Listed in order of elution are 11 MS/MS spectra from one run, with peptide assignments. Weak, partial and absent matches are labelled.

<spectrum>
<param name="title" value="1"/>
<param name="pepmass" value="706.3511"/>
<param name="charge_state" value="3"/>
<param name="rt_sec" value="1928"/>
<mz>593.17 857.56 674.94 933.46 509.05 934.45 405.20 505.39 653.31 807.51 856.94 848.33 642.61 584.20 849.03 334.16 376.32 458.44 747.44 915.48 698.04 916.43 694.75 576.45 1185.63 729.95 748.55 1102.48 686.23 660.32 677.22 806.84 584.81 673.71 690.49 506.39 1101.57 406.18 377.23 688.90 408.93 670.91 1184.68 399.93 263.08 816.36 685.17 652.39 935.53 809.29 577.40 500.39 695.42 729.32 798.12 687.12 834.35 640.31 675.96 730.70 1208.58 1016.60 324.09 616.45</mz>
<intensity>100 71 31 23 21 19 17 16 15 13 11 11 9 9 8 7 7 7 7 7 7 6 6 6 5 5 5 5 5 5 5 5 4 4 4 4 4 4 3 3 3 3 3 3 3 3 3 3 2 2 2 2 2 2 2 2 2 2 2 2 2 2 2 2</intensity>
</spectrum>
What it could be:
1. DM[Oxidation]AAPGTSSVPAPTAGNAEK[TMT6plex] (prob. 99%)
Bond coverage: 11 of 19
Identified fragments:
y10 2+ 593.17
b10 933.46
y8 2+ 509.05
b4 405.20
y2 505.39
y16 2+ 856.94
y16-H2O 2+ or y16-NH3 2+ 848.33
y11 2+ 642.61
y10-H2O 2+ or y10-NH3 2+ 584.20
b3 334.16
y1 376.32
b10-H2O 915.48
y3 576.45
b7 660.32
y4 690.49
y2 iso1 506.39
b12 1101.57
b4 iso1 406.18
y10 1184.68
b2 263.08
b9-H2O 816.36
y3 iso1 577.40
b9 834.35
y8 1016.60

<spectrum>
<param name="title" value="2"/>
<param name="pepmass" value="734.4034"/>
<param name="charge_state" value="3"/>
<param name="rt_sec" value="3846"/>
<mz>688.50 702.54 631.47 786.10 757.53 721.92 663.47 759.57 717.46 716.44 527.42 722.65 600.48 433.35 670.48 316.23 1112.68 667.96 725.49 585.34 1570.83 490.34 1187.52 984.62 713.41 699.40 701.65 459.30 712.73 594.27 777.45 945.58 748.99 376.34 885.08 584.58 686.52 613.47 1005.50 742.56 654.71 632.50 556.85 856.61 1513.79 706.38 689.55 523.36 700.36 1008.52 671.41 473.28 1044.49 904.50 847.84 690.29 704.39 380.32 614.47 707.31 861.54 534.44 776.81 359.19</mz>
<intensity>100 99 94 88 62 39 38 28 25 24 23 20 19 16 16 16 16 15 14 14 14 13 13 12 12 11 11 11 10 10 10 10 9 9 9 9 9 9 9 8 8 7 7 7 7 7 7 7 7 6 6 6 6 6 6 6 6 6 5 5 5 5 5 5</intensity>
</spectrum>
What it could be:
1. [TMT6plex]-LALSQNQQSS[Formyl]GAAGPTGK[TMT6plex] (prob. 75%)
2. [TMT6plex]-LALSQNQQS[Formyl]SGAAGPTGK[TMT6plex] (prob. 15%)
The doubt is over which residue is modified.
Identified fragments (first sequence):
y5 688.50
y4 631.47
b14 2+ 786.10
b13 2+ 757.53
b12 2+ 721.92
y6 759.57
b3 527.42
b9 2+ or y11-H2O 2+ 600.48
y2 433.35
y5-H2O 670.48
y4 2+ 316.23
b8 1112.68
b5-NH3 725.49
b14 1570.83
b7 984.62
y1 376.34
b16 2+ 885.08
b11 2+ 686.52
y4-H2O 613.47
b5 742.56
y4 iso1 632.50
b8 2+ 556.85
b6 856.61
b13 1513.79
y5 iso1 689.55
b17-H2O 2+ 904.50
y6 2+ 380.32
y3 534.44

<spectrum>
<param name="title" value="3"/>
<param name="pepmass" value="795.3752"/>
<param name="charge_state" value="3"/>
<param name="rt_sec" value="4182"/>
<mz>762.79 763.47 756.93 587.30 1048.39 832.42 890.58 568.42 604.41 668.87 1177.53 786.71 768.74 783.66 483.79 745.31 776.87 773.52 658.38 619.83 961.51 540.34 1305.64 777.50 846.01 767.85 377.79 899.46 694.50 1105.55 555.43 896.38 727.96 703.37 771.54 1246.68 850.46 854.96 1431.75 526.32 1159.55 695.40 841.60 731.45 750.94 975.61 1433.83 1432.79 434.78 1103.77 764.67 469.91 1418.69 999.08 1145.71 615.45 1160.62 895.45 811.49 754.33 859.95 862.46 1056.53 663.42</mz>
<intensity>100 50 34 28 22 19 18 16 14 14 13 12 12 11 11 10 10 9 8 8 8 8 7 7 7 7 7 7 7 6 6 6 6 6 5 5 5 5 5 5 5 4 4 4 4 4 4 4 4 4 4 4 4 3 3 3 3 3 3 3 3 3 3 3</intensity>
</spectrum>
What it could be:
1. [TMT6plex]-RVT[Phospho]WNLQESESSAPAEDR (prob. 98%)
Bond coverage: 11 of 17
Identified fragments:
p-H3PO4 3+ 762.79
y5 587.30
y10 or b16 2+ 1048.39
y8 832.42
b13-H2O 2+ 890.58
b3-H3PO4 568.42
b7 2+ 604.41
b8 2+ 668.87
y11 1177.53
b5 2+ 483.79
y7 745.31
b10 2+ 776.87
y6 658.38
b8-H3PO4 2+ 619.83
y9 961.51
b6 2+ 540.34
y12 1305.64
b4-H3PO4 2+ 377.79
b17 2+ 1105.55
b7-H3PO4 2+ 555.43
b10-H3PO4 2+ 727.96
b11-H3PO4 2+ 771.54
b13-H3PO4 2+ 850.46
b12-H2O 2+ 854.96
y11-H2O 1159.55
b5-H3PO4 2+ 434.78
y13 1418.69
b16-H3PO4 2+ 999.08
y11-H2O iso1 1160.62
y15 2+ 859.95
b17-H3PO4 2+ 1056.53
b9-H3PO4 2+ 663.42

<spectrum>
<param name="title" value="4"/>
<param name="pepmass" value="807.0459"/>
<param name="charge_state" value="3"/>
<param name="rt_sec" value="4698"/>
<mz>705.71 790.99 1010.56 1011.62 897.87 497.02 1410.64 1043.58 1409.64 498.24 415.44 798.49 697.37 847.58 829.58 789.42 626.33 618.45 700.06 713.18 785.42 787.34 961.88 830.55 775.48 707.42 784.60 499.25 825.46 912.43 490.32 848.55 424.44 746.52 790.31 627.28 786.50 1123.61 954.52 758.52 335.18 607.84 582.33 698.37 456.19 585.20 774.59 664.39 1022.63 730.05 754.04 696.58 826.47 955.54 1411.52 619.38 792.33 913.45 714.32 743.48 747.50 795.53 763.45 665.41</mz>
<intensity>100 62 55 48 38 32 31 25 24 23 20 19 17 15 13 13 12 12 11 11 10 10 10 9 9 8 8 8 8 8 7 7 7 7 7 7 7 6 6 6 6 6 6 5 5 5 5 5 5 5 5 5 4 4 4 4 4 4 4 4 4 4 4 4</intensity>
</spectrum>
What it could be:
1. [TMT6plex]-FIQQTYPS[Formyl]GGEEQAQYC[Carbamidomethyl]R (prob. 85%)
Bond coverage: 11 of 17
Identified fragments:
y12 2+ 705.71
b6 1010.56
b14 2+ 897.87
y12 1409.64
y3 498.24
y5 697.37
b5 847.58
b5-H2O 829.58
y4 626.33
b3 618.45
b15 2+ 961.88
y3 iso1 499.25
y6 825.46
b2 490.32
b5 iso1 848.55
b4 746.52
y7 954.52
y2 335.18
y5 iso1 698.37
y6 iso1 826.47
y7 iso1 955.54
b3 iso1 619.38
b4 iso1 747.50

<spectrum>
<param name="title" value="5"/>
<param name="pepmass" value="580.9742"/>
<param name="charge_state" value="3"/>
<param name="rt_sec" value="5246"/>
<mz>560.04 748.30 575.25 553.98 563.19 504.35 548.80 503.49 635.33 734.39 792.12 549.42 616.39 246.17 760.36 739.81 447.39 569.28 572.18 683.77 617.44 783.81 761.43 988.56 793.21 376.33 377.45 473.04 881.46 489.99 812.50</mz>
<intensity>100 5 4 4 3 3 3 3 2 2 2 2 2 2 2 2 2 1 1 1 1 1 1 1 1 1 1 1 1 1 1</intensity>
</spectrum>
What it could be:
1. [TMT6plex]-NVWMIN[Deamidated]HLQEAR (prob. 45%)
2. [TMT6plex]-N[Deamidated]VWMINHLQEAR (prob. 40%)
The doubt is over which residue is modified.
Identified fragments (first sequence):
b10 2+ 748.30
p-H2O 3+ 575.25
b7 2+ 563.19
y4 503.49
b6 988.56

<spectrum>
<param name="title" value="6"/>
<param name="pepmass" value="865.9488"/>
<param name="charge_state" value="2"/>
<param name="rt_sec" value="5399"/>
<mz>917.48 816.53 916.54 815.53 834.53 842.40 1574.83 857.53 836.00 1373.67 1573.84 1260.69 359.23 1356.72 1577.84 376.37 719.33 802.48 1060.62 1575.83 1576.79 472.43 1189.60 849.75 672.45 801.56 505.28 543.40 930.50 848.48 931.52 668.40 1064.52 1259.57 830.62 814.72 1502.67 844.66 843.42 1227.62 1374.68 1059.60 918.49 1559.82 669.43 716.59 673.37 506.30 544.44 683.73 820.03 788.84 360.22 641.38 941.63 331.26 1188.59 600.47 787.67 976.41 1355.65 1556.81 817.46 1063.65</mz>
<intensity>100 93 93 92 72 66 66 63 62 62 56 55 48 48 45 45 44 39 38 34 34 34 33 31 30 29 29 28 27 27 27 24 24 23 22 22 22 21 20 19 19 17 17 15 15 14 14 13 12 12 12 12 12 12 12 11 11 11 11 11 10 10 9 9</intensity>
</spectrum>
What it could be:
1. [TMT6plex]-Q[Deamidated]IAEEDFYEK[TMT6plex] (prob. 98%)
Bond coverage: 9 of 9
Identified fragments:
b6 916.54
y4 815.53
b1 359.23
y1 376.37
b2 472.43
b4 672.45
b5 801.56
y2 505.28
b3 543.40
y5 930.50
y3 668.40
y8 1259.57
y6 1059.60
b4 iso1 673.37
b3 iso1 544.44
b1 iso1 360.22
a1 331.26
y7 1188.59
b9 1355.65
b7 1063.65

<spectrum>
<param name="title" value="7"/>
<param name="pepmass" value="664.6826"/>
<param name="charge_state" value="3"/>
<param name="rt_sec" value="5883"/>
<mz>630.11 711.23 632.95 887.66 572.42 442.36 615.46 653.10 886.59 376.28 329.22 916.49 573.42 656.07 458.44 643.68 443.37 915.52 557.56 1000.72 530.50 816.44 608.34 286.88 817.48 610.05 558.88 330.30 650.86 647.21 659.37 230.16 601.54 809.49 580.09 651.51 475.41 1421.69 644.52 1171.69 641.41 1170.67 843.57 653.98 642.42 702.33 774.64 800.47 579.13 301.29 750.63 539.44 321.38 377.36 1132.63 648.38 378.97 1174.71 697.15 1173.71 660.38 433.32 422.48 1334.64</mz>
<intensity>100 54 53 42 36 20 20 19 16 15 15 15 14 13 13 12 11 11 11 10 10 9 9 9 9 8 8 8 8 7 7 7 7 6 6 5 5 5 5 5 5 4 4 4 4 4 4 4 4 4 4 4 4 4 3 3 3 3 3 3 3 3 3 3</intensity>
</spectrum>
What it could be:
1. [TMT6plex]-EWN[Deamidated]GVVSESDSPVK[TMT6plex] (prob. 95%)
Bond coverage: 7 of 13
Identified fragments:
b11 2+ 711.23
y3 572.42
y1 376.28
y3 iso1 573.42
b6 2+ or y2-NH3 458.44
b6 915.52
b8-H2O 2+ 557.56
y8-H2O 2+ 530.50
b5 816.44
y3 2+ 286.88
b9 2+ 610.05
y4 659.37
y2 475.41
y4-H2O 641.41
y6-H2O 843.57
y5 774.64
y8 2+ 539.44
y1 iso1 377.36

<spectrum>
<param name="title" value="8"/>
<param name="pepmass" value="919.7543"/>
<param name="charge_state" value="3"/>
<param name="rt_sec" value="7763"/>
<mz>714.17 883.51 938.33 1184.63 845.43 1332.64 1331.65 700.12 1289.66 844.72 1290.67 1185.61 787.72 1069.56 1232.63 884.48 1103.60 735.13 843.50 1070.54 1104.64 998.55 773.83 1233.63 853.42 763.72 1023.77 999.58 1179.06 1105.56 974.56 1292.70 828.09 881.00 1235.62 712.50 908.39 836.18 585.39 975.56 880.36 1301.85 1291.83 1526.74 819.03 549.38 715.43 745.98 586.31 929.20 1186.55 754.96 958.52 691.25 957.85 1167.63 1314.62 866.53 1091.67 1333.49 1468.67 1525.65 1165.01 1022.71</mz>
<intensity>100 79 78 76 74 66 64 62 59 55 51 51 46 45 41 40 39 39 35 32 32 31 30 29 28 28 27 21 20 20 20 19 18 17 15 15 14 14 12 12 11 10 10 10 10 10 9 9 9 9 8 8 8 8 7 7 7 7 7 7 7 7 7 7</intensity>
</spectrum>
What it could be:
1. [TMT6plex]-NLQEEMEEGHFDADGNYFLNR (prob. 99%)
Bond coverage: 14 of 20
Identified fragments:
b10 2+ 714.17
y7 883.51
b14 2+ 938.33
y10 1184.63
y11 iso1 1332.64
y11 1331.65
b9 1289.66
b12 2+ 844.72
b9 iso1 1290.67
y10 iso1 1185.61
b11 2+ 787.72
y9 1069.56
b8 1232.63
y7 iso1 884.48
b7 1103.60
y12 2+ 735.13
b5 843.50
y9 iso1 1070.54
b7 iso1 1104.64
y8 998.55
b8 iso1 1233.63
y13 2+ 763.72
b16 2+ 1023.77
y8 iso1 999.58
b6 974.56
y14 2+ 828.09
y5 712.50
b12-H2O 2+ 836.18
b3 585.39
b6 iso1 975.56
b13 2+ 880.36
y14-H2O 2+ 819.03
y4 549.38
b14-H2O 2+ 929.20
y10-NH3 1167.63
y11-NH3 1314.62
y7-NH3 866.53
y12 1468.67
y13 1525.65
y17 2+ 1022.71

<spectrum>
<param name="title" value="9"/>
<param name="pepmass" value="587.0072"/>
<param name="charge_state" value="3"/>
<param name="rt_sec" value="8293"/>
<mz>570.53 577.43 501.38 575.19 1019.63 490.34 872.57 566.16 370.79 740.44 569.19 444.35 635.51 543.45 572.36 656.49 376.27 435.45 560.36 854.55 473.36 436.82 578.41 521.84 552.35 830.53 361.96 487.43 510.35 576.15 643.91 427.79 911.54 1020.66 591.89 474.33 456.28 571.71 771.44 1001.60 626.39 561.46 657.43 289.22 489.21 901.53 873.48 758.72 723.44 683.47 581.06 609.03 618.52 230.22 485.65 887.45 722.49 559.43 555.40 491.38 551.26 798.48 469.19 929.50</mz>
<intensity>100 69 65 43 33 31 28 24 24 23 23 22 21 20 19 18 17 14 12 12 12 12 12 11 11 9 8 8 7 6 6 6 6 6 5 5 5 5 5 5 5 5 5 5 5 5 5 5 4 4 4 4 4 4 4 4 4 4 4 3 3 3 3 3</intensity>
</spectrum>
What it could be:
1. [TMT6plex]-SLIIN[Deamidated]TFYSNK[TMT6plex] (prob. 98%)
Bond coverage: 8 of 10
Identified fragments:
y3 577.43
b7-H2O 2+ 501.38
b7 1019.63
y2 490.34
b6 872.57
y4 2+ 370.79
y4 740.44
y5 2+ 444.35
b9 2+ 635.51
b3 543.45
b4 656.49
y1 376.27
y5-H2O 2+ 435.45
y3-NH3 560.36
b6-H2O 854.55
y2-NH3 473.36
b6 2+ 436.82
y3 iso1 578.41
y7 2+ 552.35
b7 2+ 510.35
b6-H2O 2+ 427.79
b7 iso1 1020.66
b8 2+ 591.89
y2-NH3 iso1 474.33
b5 771.44
b7-H2O 1001.60
b9-H2O 2+ 626.39
y3-NH3 iso1 561.46
b4 iso1 657.43
b6 iso1 873.48
y4-NH3 723.44
y8 2+ 609.03
y5 887.45
y3-H2O 559.43
y2 iso1 491.38

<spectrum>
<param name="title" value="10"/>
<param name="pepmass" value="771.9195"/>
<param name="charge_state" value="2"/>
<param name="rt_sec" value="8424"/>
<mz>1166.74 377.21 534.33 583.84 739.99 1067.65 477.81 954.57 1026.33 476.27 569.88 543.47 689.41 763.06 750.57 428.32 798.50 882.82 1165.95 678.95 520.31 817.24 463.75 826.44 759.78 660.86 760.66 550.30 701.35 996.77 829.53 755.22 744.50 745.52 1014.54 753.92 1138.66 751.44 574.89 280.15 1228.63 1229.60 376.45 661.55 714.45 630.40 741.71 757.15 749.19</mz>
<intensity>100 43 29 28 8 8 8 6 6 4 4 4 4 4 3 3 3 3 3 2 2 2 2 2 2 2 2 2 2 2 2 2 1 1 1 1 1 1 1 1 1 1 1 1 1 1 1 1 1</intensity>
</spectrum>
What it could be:
1. [TMT6plex]-LC[Carbamidomethyl]SAHGVLVPGGF (prob. 99%)
Bond coverage: 7 of 12
Identified fragments:
b9 1166.74
y4 377.21
b8 2+ 534.33
b9 2+ 583.84
b8 1067.65
b7 954.57
y5 476.27
b12 2+ 689.41
p-H2O 2+ 763.06
b6 2+ 428.32
b5 798.50
y3 280.15

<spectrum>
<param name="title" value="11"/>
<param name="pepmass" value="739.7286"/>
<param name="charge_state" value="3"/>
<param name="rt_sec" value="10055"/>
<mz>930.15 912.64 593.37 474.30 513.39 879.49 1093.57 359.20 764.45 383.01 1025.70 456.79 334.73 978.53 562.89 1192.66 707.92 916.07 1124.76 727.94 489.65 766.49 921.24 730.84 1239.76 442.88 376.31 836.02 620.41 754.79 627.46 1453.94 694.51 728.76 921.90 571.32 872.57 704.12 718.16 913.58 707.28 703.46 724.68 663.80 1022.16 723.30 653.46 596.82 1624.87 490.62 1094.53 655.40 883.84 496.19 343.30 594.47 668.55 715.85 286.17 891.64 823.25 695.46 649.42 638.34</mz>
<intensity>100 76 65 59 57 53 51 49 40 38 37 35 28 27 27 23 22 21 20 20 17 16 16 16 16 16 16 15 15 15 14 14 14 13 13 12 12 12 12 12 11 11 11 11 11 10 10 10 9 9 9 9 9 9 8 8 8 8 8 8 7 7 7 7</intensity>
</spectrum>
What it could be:
1. [TMT6plex]-LMPPPFLVDVDGNPHPSR (prob. 99%)
Bond coverage: 15 of 17
Identified fragments:
b15 2+ 930.15
b6 912.64
y5 593.37
b2 474.30
b7 2+ 513.39
y8 879.49
y10 1093.57
y3 359.20
y7 764.45
y7 2+ 383.01
b7 1025.70
b6 2+ 456.79
b4 2+ 334.73
y9 or b16 2+ 978.53
b8 2+ 562.89
y11 1192.66
b8 1124.76
y9 2+ 489.65
y14-H2O 2+ 766.49
b15-H2O 2+ 921.24
b9 1239.76
b9 2+ 620.41
b11 1453.94
b3 571.32
y16 2+ 872.57
b6 iso1 913.58
y6 707.28
b17 2+ 1022.16
y12 2+ 653.46
y11 2+ 596.82
b13 1624.87
y10 iso1 1094.53
y4 496.19
b1 343.30
y5 iso1 594.47
b4 668.55
b3 2+ 286.17

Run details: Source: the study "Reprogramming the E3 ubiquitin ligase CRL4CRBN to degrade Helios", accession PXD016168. Derived from Homo sapiens. Sample conditions: run type: fraction series; strain: Jurkat; material: cells; health: T-cell acute lymphoblastic leukemia cell line; time: 4 hours; tmt channels: vehicle (DMSO) x3, ALV1 1 µM, ALV2 1 µM; fraction: 8. Cleaved with trypsin. The fragmentation method was CID, and the measurements were made on Orbitrap Fusion Lumos. The fragment scans are low resolution (about ±0.5 m/z).